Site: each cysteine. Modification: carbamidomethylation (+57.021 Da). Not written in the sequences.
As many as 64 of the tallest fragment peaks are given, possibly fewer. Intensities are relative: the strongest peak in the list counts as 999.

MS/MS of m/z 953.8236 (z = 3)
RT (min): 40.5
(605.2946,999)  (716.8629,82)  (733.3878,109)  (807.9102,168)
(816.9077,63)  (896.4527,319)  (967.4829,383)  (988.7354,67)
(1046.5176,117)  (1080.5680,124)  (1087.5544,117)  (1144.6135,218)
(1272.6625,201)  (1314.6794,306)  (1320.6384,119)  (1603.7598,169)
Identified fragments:
y6	605.2946
y7 +K	733.3878
y8 +Y	896.4527
y9 +A	967.4829
y10 +I	1080.5680
y12 +SF	1314.6794
b10	1144.6135
b11 +Q	1272.6625
b12 2+ +C	716.8629
b14 2+ +IS	816.9077
b14-H2O 2+	807.9102
Peptide: IIGFDNTRQVQCISFIAYKPPSFTG - 90%
Elemental formula: C131H199N33O37S | Theoretical neutral mass: 2858.4425 Da | Intensity explained: 83% | Residues whose order the peaks leave open: I1-V10, P20-G25

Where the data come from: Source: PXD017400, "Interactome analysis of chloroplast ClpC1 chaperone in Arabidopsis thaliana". Sample: Arabidopsis thaliana. Protein digestion was performed with trypsin. MS/MS acquired on Q Exactive.